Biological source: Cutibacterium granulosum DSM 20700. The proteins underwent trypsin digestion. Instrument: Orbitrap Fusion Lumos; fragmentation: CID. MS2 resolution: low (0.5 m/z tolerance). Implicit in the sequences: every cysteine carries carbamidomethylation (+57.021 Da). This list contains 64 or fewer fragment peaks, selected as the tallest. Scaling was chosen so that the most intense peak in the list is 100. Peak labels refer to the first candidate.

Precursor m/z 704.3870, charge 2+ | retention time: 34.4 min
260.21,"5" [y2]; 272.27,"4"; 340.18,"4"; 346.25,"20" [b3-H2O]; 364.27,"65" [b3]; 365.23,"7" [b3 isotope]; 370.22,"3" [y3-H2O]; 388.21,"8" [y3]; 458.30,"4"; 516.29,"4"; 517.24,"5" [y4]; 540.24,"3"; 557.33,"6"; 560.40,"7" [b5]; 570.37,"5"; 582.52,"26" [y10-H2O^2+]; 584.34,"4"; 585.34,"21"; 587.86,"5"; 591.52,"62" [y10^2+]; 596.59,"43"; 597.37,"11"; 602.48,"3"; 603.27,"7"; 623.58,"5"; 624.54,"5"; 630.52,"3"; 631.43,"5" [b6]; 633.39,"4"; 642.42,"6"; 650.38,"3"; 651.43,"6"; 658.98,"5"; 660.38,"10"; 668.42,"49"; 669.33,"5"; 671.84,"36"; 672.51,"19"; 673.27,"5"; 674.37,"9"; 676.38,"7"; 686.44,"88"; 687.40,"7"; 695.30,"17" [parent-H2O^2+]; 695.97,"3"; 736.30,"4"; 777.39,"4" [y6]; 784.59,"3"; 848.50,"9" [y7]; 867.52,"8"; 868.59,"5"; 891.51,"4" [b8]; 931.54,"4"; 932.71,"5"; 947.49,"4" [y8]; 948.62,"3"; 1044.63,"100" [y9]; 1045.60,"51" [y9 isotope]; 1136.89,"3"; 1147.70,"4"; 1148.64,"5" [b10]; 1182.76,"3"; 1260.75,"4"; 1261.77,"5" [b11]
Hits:
* LIHPVAMEEQLK 99%
Modifications: none; Theoretical neutral mass: 1406.7592 Da; Precursor mass error: +0.2 ppm; Source protein: Elongation factor Tu (tuf, U1G9Y4); Location: 366-377; Organism: Cutibacterium granulosum